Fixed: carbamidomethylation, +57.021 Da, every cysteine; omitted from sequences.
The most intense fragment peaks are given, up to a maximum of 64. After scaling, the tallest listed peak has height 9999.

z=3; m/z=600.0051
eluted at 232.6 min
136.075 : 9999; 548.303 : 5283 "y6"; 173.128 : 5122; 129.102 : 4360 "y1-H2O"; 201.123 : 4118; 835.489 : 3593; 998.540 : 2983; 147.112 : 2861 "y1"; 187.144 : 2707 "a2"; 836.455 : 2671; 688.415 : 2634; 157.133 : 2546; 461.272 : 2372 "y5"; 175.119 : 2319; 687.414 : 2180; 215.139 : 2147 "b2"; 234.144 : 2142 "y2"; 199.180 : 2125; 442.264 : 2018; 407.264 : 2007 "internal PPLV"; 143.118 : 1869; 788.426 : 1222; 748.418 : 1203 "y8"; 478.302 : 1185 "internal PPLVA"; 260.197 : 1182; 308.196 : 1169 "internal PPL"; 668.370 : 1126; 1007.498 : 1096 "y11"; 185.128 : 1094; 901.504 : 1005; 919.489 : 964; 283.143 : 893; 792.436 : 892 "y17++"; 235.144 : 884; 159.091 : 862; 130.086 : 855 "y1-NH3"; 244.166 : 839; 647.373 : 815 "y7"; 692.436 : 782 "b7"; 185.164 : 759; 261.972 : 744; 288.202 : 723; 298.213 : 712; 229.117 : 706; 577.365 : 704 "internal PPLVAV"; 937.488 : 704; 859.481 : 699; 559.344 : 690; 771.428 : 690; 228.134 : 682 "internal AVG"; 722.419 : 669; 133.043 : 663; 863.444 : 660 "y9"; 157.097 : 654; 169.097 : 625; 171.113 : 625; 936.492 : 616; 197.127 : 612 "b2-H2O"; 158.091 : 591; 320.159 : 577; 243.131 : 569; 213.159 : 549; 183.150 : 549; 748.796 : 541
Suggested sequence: ITPPLVAVGSDTVSGGISK, almost certain
Theoretical neutral mass: 1796.9884 Da | Precursor error: +2.8 ppm | Intensity explained: 34% | Bond coverage: 10 of 18 | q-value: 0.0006 | Order not shown by the fragments: I1-T2, P3-A7, G9-S10, G15-I17

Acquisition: Organism(s): Trichoplax sp. H2. Sample details: material: whole animals. The protein sample was treated with trypsin for digestion. Instrument = Q Exactive; fragmentation = HCD.